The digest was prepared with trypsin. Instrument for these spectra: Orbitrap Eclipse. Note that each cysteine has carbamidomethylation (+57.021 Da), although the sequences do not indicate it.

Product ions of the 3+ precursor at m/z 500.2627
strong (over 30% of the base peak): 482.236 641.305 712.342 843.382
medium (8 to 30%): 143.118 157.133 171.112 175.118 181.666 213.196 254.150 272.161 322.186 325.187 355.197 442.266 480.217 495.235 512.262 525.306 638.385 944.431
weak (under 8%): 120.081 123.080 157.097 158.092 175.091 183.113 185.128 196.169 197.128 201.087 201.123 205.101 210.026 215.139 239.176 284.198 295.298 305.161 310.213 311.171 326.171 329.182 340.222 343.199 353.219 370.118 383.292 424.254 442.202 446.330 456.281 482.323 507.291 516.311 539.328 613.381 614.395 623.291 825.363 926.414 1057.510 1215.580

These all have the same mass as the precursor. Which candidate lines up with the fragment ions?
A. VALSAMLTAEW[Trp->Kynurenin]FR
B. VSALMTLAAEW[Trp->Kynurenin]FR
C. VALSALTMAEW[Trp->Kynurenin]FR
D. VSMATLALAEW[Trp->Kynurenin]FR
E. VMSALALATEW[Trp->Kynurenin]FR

It's C: VALSALTMAEW[Trp->Kynurenin]FR. Totals of matched b and y ions: 10 for A, 5 for B, 12 for C, 5 for D and 4 for E.

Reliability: highly likely
Peaks accounted for: 120.081 -> imm. F; 143.118 -> a2; 157.133 -> AL-CO internal; 158.092 -> y1-NH3; 171.112 -> b2; 175.118 -> y1; 183.113 -> LS-H2O internal; 185.128 -> AL internal; 197.128 -> LT-H2O internal; 201.087 -> AE internal; 201.123 -> LS internal; 215.139 -> LT internal; 254.150 -> ALS-H2O internal; 272.161 -> ALS internal; 284.198 -> b3; 305.161 -> y2-NH3; 322.186 -> y2; 343.199 -> ALSA internal; 353.219 -> b4-H2O; 424.254 -> b5-H2O; 442.266 -> b5; 495.235 -> y3-NH3; 512.262 -> y3; 623.291 -> y4-H2O; 638.385 -> b7-H2O; 641.305 -> y4; 712.342 -> y5; 825.363 -> y6-H2O; 843.382 -> y6; 926.414 -> y7-H2O; 944.431 -> y7; 1057.510 -> y8; 1215.580 -> y10